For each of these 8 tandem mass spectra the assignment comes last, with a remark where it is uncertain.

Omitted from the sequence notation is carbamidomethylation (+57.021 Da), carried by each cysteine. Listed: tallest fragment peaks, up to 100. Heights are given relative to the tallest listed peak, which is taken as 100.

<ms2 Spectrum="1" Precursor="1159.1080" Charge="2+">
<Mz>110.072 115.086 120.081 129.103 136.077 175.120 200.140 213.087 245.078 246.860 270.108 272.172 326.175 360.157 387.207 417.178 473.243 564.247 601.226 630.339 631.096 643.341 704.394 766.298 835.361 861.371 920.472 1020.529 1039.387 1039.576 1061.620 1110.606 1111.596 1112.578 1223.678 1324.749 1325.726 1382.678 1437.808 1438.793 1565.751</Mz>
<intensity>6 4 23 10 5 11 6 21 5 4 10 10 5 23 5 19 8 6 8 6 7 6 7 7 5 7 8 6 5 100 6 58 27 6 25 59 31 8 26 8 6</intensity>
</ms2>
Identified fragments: 175.120 (y1+ +R), 272.172 (y2+ +P), 630.339 (y5+ +MLN), 1039.576 (y10+), 1110.606 (y11+ +A), 1223.678 (y12+ +L), 1324.749 (y13+ +T), 1437.808 (y14+ +I), 766.298 (b7+), 601.226 (b6-H2O+), 861.371 (b8-H2O+), 213.087 (int(PD)), 270.108 (int(GPD)), 360.157 (int(PDF)), 387.207 (int(AAML)), 417.178 (int(DFGP)), 473.243 (int(PDFL)), 120.081 (immonium F)
Proposed peptide: SDFGPDFLITLAPVAAAMLNPR with an M+1 precursor
Assignment confidence: 90%
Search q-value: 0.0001 | Protein's organism: Neurospora crassa | Precursor neutral mass: 2316.201 Da (M+1 peak)

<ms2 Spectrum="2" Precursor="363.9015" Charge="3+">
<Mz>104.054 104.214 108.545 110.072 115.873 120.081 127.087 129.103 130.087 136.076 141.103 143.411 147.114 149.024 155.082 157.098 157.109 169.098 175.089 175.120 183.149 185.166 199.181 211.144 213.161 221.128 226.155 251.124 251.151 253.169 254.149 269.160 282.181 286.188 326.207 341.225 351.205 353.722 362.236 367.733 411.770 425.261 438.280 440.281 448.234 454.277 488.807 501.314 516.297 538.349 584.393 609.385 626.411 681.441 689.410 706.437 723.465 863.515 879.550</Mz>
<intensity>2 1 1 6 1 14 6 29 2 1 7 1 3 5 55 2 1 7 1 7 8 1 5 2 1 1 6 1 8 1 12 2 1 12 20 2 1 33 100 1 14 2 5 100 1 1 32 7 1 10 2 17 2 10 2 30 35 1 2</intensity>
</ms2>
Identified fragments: 286.188 (y2+ +PR[+14.0157]), 626.411 (y5+ +ALR), 723.465 (y6+ +P), 362.236 (y6++), 411.770 (y7++ +V), 879.550 (y8+ +G), 440.281 (y8++), 488.807 (y9++ +P), 326.207 (y9+++), 211.144 (b2+ +LP), 269.160 (y2-NH3+), 425.261 (y3-NH3+), 538.349 (y4-NH3+), 609.385 (y5-NH3+), 706.437 (y6-NH3+), 353.722 (y6-NH3++), 183.149 (a2+), 127.087 (int(PG-CO)), 129.103 (int(GV-CO)), 141.103 (int(PA-CO)), 155.082 (int(PG)), 157.098 (int(GV)), 169.098 (int(PA)), 254.149 (int(PGV)), 282.181 (int(PAL)), 351.205 (int(PGVP)), 438.280 (int(PALR))
Proposed peptide: LPGVPALRPR[+14.0157]
Assignment confidence: 65%
Could also be: LPGVPALR[+14.0157]PR, probability 10%
The fragments leave the site open.
Precursor neutral mass: 1088.683 Da

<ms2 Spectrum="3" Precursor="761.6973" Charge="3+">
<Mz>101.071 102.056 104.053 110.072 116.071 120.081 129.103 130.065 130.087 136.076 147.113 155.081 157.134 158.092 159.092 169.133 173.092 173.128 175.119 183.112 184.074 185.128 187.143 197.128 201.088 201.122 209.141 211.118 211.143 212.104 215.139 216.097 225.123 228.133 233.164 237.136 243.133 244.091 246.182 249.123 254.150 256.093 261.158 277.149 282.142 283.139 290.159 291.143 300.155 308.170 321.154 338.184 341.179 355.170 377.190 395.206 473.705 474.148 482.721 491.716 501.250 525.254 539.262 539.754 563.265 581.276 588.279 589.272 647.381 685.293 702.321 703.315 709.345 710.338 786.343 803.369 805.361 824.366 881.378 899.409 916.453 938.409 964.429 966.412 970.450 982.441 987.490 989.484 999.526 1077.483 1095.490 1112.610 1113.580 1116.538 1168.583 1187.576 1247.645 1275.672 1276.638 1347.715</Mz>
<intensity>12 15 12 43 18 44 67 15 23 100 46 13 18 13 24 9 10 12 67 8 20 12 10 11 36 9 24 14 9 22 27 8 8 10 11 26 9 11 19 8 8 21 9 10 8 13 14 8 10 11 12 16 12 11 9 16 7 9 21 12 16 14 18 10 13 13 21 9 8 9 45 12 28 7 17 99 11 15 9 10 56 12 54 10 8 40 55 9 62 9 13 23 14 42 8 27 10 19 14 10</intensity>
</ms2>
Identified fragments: 175.119 (y1+ +R), 338.184 (y2+ +Y), 501.250 (y3+ +Y), 588.279 (y4+ +S), 702.321 (y5+ +N), 803.369 (y6+ +T), 916.453 (y7+ +I), 987.490 (y8+ +A), 1116.538 (y9+ +E), 1187.576 (y10+ +A), 237.136 (b2+ +HV), 308.170 (b3+ +A), 395.206 (b4+ +S), 581.276 (b5+ +W), 291.143 (b5++), 709.345 (b6+ +Q), 355.170 (b6++), 824.366 (b7+ +D), 881.378 (b8+ +G), 982.441 (b9+ +T), 491.716 (b9++), 158.092 (y1-NH3+), 321.154 (y2-NH3+), 685.293 (y5-NH3+), 786.343 (y6-NH3+), 899.409 (y7-NH3+), 970.450 (y8-NH3+), 290.159 (b3-H2O+), 377.190 (b4-H2O+), 563.265 (b5-H2O+), 282.142 (b5-H2O++), 964.429 (b9-H2O+), 482.721 (b9-H2O++), 539.262 (b10-H2O++), 539.754 (b10-NH3++), 209.141 (a2+), 157.134 (int(LA-CO)), 173.092 (int(AE-CO)), 185.128 (int(LA)), 187.143 (int(TL-CO)), 197.128 (int(TL-H2O)), 201.088 (int(AE)), 215.139 (int(TL)), 216.097 (int(TN)), 244.091 (int(QD)), 101.071 (immonium Q), 102.056 (immonium E), 110.072 (immonium H), 136.076 (immonium Y), 159.092 (immonium W)
Proposed peptide: HVASWQDGTLAEAITNSYYR with an M+1 precursor
Assignment confidence: 99%
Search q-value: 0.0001 | Protein's organism: Neurospora crassa | Precursor neutral mass: 2282.070 Da (M+1 peak)

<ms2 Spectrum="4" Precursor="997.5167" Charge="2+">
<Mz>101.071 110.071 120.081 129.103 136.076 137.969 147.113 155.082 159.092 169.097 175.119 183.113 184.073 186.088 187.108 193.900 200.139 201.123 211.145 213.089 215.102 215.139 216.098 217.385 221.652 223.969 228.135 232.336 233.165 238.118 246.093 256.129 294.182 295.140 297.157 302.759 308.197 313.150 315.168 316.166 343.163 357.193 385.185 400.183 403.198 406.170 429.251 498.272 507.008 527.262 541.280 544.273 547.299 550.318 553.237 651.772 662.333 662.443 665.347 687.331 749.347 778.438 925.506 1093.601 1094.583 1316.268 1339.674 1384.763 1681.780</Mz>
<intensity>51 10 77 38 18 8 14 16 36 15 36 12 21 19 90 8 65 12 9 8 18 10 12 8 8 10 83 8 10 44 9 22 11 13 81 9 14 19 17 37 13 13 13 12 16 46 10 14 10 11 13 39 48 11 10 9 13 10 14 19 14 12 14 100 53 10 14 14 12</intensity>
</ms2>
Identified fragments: 147.113 (y1+ +K), 294.182 (y2+ +F), 550.318 (y4+ +E[+14.0157]L), 665.347 (y5+ +D), 778.438 (y6+ +L), 925.506 (y7+ +F), 1093.601 (y9+ +PA), 547.299 (y9++), 215.102 (b2+ +DV), 343.163 (b3+ +Q), 400.183 (b4+ +G), 129.103 (y1-H2O+), 187.108 (a2+), 315.168 (a3+), 238.118 (int(PGT-H2O)), 256.129 (int(PGT)), 313.150 (int(GPGT)), 316.166 (int(PAF)), 403.198 (int(PGTF)), 429.251 (int(PAFL)), 687.331 (int(PAFLDE[+14.0157])), 101.071 (immonium Q), 120.081 (immonium F)
Proposed peptide: DVQGPGTFVPAFLDE[+14.0157]LFK
Assignment confidence: 75%
Could also be: DVQGPGTFVPAFLD[+14.0157]ELFK, probability 10%
The fragments leave the site open.
Precursor neutral mass: 1993.019 Da

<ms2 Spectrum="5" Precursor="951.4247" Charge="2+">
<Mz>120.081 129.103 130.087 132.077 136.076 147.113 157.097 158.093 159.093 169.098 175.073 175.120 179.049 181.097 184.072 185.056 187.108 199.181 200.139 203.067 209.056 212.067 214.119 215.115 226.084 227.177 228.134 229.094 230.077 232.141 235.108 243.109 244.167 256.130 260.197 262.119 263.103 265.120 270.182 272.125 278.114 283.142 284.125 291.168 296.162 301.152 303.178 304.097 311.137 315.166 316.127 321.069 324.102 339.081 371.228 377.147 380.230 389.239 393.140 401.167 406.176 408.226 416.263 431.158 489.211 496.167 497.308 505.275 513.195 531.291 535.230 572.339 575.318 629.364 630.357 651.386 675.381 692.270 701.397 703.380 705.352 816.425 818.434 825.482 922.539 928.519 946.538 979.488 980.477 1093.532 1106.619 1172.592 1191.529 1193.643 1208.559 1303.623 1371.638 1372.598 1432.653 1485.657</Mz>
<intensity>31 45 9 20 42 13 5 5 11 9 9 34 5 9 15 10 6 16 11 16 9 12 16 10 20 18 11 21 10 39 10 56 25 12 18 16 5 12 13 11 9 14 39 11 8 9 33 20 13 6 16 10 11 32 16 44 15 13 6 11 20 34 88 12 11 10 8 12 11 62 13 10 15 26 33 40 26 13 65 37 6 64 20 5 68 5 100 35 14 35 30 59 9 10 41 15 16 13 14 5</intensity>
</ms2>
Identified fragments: 175.120 (y1+ +R), 232.141 (y2+ +G), 303.178 (y3+ +A), 416.263 (y4+ +L), 531.291 (y5+ +D), 630.357 (y6+ +V), 701.397 (y7+ +A), 816.425 (y8+ +D), 979.488 (y9+ +Y), 1093.532 (y10+ +N), 1208.559 (y11+ +D), 1485.657 (y13+ +NY), 203.067 (b2+ +DS), 158.093 (y1-NH3+), 215.115 (y2-NH3+), 1191.529 (y11-NH3+), 185.056 (b2-H2O+), 284.125 (b3-H2O+), 513.195 (b5-NH3+), 175.073 (a2+), 283.142 (int(SVN-H2O)), 301.152 (int(SVN)), 393.140 (int(NYD)), 401.167 (int(DAVD)), 136.076 (immonium Y)
Proposed peptide: DSVNNYDNYDAVDLAGR with an M+1 precursor
Assignment confidence: 98%
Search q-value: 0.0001 | Protein's organism: Neurospora crassa | Precursor neutral mass: 1900.835 Da (M+1 peak)

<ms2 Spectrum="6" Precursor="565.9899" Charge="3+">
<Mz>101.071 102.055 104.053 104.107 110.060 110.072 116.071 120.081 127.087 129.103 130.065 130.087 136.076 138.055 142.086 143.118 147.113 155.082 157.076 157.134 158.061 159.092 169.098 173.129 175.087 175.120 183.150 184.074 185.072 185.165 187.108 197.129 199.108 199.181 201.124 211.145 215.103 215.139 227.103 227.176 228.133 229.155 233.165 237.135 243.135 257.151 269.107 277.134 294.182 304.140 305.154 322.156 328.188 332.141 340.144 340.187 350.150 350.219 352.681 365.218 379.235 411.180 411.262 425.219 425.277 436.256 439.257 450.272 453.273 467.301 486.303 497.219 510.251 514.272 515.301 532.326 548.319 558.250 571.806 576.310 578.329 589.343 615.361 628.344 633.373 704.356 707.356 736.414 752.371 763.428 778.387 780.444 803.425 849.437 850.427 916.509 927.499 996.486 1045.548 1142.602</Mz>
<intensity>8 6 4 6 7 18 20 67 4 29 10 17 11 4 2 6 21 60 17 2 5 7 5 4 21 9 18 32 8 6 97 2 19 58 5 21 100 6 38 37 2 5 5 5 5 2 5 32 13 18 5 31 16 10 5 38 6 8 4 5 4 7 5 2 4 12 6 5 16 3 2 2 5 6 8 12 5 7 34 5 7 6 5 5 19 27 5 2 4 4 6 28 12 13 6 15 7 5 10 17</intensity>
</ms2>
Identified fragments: 147.113 (y1+ +K), 294.182 (y2+ +F), 365.218 (y3+ +A), 436.256 (y4+ +A), 704.356 (y6+ +HM), 352.681 (y6++), 803.425 (y7+ +V), 916.509 (y8+ +L), 1045.548 (y9+ +E), 1142.602 (y10+ +P), 571.806 (y10++), 628.344 (y11++ +L), 215.103 (b2+ +AE[+14.0157]), 328.188 (b3+ +L), 780.444 (b7+), 129.103 (y1-H2O+), 130.087 (y1-NH3+), 514.272 (y9-H2O++), 187.108 (a2+), 340.144 (int(HMA)), 340.187 (int(LPE)), 350.219 (int(LVH)), 411.180 (int(HMAA)), 439.257 (int(PELV)), 453.273 (int(ILPE)), 707.356 (int(PELVHM)), 102.055 (immonium E), 104.053 (immonium M), 110.072 (immonium H), 120.081 (immonium F)
Proposed peptide: AE[+14.0157]LILPELVHMAAFK
Assignment confidence: 90%
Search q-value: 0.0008 | Protein's organism: Neurospora crassa | Precursor neutral mass: 1694.948 Da

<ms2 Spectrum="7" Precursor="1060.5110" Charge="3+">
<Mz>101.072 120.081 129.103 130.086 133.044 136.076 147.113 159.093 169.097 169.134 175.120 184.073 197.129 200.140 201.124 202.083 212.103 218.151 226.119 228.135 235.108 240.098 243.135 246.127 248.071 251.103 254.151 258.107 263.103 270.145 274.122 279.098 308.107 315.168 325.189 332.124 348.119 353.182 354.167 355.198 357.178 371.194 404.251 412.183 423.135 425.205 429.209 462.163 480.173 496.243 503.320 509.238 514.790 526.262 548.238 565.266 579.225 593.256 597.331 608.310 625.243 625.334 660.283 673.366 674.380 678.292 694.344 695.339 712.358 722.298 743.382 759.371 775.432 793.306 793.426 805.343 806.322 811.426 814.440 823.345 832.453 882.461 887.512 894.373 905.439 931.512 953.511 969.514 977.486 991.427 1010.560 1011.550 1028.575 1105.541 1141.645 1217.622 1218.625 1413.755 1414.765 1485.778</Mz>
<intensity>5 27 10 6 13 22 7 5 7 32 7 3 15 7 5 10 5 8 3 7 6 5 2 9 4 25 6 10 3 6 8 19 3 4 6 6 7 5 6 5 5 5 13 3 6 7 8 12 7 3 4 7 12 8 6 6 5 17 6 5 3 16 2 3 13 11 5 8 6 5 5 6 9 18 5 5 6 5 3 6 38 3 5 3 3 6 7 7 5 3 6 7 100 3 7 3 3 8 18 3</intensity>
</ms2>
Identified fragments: 147.113 (y1+ +K), 218.151 (y2+ +A), 404.251 (y4+ +SV), 503.320 (y5+ +V), 674.380 (y7+ +GN), 775.432 (y8+ +T), 832.453 (y9+ +G), 931.512 (y10+ +V), 1028.575 (y11+ +P), 514.790 (y11++), 1141.645 (y12+ +I), 1414.765 (y14+ +CL), 279.098 (b2+ +DY), 480.173 (b4+ +SN), 593.256 (b5+ +I), 722.298 (b6+ +E), 823.345 (b7+ +T), 991.427 (b9+ +PA), 129.103 (y1-H2O+), 130.086 (y1-NH3+), 200.140 (y2-H2O+), 201.124 (y2-NH3+), 814.440 (y9-H2O+), 1010.560 (y11-H2O+), 1011.550 (y11-NH3+), 348.119 (b3-H2O+), 462.163 (b4-H2O+), 805.343 (b7-H2O+), 806.322 (b7-NH3+), 251.103 (a2+), 565.266 (a5+), 169.097 (int(PA)), 169.134 (int(PV-CO)), 184.073 (int(SN-H2O)), 197.129 (int(PV)), 202.083 (int(SN)), 228.135 (int(NI)), 235.108 (int(DF-CO)), 243.135 (int(IE)), 246.127 (int(CL-CO)), 248.071 (int(SC)), 254.151 (int(PVG)), 263.103 (int(DF)), 270.145 (int(TPA)), 274.122 (int(CL)), 308.107 (int(FC)), 315.168 (int(SNI)), 355.198 (int(PVGT)), 357.178 (int(NIE)), 423.135 (int(DFC)), 526.262 (int(PVGTGN)), 579.225 (int(PASCY)), 678.292 (int(PASCYV)), 120.081 (immonium F), 133.044 (immonium C(cam)), 136.076 (immonium Y)
Proposed peptide: DYSNIETPASCYVDFCLIPVGTGNVSVAK with an M+3 precursor
Assignment confidence: 99%
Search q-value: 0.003 | Protein's organism: Neurospora crassa | Precursor neutral mass: 3178.511 Da (M+3 peak)

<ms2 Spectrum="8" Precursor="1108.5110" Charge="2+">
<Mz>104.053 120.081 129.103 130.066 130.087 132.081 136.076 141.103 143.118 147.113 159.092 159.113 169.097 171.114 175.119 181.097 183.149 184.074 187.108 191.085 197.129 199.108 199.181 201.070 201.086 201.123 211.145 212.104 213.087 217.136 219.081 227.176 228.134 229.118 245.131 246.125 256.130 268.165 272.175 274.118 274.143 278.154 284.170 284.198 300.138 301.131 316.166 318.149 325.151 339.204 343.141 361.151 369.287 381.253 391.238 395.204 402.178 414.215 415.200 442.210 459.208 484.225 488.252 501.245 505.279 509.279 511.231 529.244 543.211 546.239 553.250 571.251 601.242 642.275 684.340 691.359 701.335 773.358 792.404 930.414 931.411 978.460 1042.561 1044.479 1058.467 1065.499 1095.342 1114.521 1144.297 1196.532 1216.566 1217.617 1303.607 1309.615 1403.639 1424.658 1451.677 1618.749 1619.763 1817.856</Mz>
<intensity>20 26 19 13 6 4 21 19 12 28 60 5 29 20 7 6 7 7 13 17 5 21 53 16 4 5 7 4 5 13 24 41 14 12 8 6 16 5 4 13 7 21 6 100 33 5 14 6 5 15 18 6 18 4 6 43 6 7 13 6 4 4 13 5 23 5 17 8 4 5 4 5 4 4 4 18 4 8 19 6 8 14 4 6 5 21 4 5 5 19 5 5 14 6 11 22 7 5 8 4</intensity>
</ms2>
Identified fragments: 147.113 (y1+ +K), 278.154 (y2+ +M), 391.238 (y3+ +L), 505.279 (y4+ +N), 691.359 (y5+ +W), 792.404 (y6+ +T), 978.460 (y8+ +GE), 1065.499 (y9+ +S), 1196.532 (y10+ +M), 1309.615 (y11+ +L), 1424.658 (y12+ +D), 219.081 (b2+ +MS), 318.149 (b3+ +V), 129.103 (y1-H2O+), 130.087 (y1-NH3+), 488.252 (y4-NH3+), 201.070 (b2-H2O+), 300.138 (b3-H2O+), 773.358 (b7-H2O+), 191.085 (a2+), 343.141 (int(SSW-H2O)), 361.151 (int(SSW)), 402.178 (int(TWN)), 414.215 (int(WNL)), 415.200 (int(WID)), 104.053 (immonium M), 159.092 (immonium W)
Proposed peptide: MSVSSWIDLMSGETWNLMK with an M+1 precursor
Assignment confidence: 99%
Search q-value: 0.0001 | Protein's organism: Neurospora crassa | Precursor neutral mass: 2215.007 Da (M+1 peak)

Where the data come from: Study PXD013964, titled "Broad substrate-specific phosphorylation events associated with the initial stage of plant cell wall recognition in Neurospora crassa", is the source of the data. Taxon: Neurospora crassa. Recorded for this sample: strain: FGSC 2489; genotype: wild type; medium: Vogel's salts, pre-grown on 2% sucrose; treatment: cellobiose; dose: 0.5%; time: 2 minute. Enzyme used for proteolysis: trypsin. Data acquired on Q Exactive.